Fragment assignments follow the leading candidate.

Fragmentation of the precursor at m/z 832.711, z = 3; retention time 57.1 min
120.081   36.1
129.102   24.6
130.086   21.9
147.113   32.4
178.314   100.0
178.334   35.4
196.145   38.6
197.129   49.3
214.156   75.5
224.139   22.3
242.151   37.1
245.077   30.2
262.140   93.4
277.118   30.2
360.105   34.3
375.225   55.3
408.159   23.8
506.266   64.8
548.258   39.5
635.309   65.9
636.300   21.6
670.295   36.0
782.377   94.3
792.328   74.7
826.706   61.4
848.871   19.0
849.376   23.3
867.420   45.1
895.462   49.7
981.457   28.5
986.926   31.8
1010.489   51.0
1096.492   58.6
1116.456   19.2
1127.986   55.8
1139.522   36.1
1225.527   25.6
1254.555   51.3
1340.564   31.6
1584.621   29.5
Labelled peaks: 782.377 = y6 | 262.140 = y2 | 214.156 = a2 | 792.328 = b13-H2O^2 | 635.309 = y5 | 506.266 = y4 | 826.706 = p-H2O^3 | 1096.492 = b9-NH3 | 1127.986 = y18^2 | 375.225 = y3 | 1254.555 = y10 | 1010.489 = y8 | 895.462 = y7 | 867.420 = b7-NH3 | 548.258 = b9-H2O^2 | 242.151 = b2 | 120.081 = F immonium | 1139.522 = y9 | 670.295 = b11-H2O^2 | 360.105 = int. DED | 147.113 = y1 | 986.926 = b16-H2O^2 | 1340.564 = b11-NH3 | 277.118 = int. FE | 245.077 = int. DE | 1584.621 = b13-NH3 | 981.457 = b8-NH3 | 1225.527 = b10-NH3 | 129.102 = y1-H2O | 408.159 = int. FEM | 849.376 = b14-H2O^2 13C | 224.139 = b2-H2O | 130.086 = y1-NH3 | 848.871 = b14-H2O^2
Proposed sequence: QLVEREENDEDEDLFEMIDK
Certainty: near certain
Not ruled out: none close
Mods: none | Calculated mass: 2495.1010 Da | Matched intensity: 85% | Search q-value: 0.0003 | Precursor neutral mass: 2495.111 Da

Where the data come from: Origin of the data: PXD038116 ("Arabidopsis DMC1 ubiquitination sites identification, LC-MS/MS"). Experimental condition: organism: Arabidopsis thaliana; material: recombinant DMC1 protein purified from Escherichia coli; treatment: in vitro ubiquitination assay. enzyme=trypsin. The data come from Orbitrap Fusion Lumos.